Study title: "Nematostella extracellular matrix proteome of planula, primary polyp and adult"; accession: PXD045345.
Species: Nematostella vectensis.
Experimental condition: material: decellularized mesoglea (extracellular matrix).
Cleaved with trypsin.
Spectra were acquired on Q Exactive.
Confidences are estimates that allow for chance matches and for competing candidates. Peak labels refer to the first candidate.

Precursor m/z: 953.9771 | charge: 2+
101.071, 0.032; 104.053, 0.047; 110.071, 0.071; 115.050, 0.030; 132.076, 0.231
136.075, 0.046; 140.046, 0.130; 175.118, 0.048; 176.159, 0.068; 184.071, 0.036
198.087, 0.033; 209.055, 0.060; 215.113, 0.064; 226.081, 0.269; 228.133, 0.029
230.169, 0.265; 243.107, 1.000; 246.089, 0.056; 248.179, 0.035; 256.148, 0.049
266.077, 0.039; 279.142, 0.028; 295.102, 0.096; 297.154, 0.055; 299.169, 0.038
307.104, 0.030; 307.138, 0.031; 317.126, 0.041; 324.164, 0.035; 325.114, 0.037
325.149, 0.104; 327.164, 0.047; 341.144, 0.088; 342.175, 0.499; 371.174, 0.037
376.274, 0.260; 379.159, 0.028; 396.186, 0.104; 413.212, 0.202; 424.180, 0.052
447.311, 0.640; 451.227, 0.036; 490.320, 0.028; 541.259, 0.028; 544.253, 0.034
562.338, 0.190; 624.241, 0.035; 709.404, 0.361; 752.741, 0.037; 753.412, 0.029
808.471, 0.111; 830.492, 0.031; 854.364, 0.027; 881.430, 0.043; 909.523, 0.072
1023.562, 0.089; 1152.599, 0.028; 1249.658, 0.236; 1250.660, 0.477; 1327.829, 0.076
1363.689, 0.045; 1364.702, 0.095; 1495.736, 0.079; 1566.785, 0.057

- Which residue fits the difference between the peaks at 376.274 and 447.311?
  They sit 71.037 apart, and that matches alanine (A) (residue mass 71.037).

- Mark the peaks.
  101.071: imm. Q
104.053: imm. M
215.113: a2
226.081: b2-NH3
228.133: int(QV)
230.169: tag ion
243.107: b2
246.089: int(MN)
299.169: int(QVA)
317.126: int(AMN)
324.164: b3-H2O
325.149: b3-NH3
341.144: int(NPE)
342.175: b3
376.274: y1
396.186: b4-NH3
413.212: b4
447.311: y2
541.259: int(PENTV)
544.253: b5
562.338: y3
709.404: y4
808.471: y5
909.523: y6
1023.562: y7
1152.599: y8
1249.658: y9
1363.689: y10

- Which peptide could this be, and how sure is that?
  1) NQVAMNPENTVFDAK[+229.1629] [99%]

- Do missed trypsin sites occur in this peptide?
  No site was missed.

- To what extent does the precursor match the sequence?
  The theoretical value, m/z 953.9802, yields a relative error of -3.2 ppm.

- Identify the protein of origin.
  Uncharacterized protein (NEMVEDRAFT_v1g189485, A7SG65), residues 57 to 71.